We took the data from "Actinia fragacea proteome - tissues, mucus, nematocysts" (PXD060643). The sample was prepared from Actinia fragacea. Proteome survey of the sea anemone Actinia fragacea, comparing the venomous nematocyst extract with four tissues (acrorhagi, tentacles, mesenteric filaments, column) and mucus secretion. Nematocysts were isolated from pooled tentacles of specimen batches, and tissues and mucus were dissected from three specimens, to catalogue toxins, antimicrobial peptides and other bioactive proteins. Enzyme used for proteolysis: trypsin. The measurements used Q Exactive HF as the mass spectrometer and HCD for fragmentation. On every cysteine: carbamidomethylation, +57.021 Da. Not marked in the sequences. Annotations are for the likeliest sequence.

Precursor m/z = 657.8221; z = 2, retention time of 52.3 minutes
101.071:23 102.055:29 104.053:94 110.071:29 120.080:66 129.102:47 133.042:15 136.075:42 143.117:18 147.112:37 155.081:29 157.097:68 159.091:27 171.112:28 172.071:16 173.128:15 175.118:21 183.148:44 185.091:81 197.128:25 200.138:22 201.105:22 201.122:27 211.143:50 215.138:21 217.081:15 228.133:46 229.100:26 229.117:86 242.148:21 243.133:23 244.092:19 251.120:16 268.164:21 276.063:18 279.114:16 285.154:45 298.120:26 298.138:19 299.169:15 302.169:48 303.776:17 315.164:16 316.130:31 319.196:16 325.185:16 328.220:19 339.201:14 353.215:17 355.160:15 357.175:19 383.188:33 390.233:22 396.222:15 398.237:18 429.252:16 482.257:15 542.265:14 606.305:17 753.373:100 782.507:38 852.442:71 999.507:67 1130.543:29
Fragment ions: 147.112 = y1 +K | 319.196 = y3 +TA | 390.233 = y4 +A | 606.305 = y6 +TD | 753.373 = y7 +F | 852.442 = y8 +V | 999.507 = y9 +F | 1130.543 = y10 +M | 185.091 = b2 +SP | 316.130 = b3 +M | 129.102 = y1-H2O | 200.138 = y2-H2O | 201.122 = y2-NH3 | 302.169 = y3-NH3 | 298.120 = b3-H2O | 157.097 = a2 | 201.105 = int(PM-CO) | 217.081 = int(TD) | 229.100 = int(PM) | 251.120 = int(MF-CO) | 279.114 = int(MF) | 104.053 = Imm-M | 120.080 = Imm-F
Best hit: SPMFVFTDATAK [very high, 99%]
Chemical formula: C60H91N13O18S | Theoretical neutral mass: 1313.6326 Da | Precursor mass error: -2.2 ppm | Share of listed intensity explained: 48% | Backbone bonds with an ion: 8 of 11 | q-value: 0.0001 | Observed mass: 1313.630 Da | Cleavage: one end was not made by the enzyme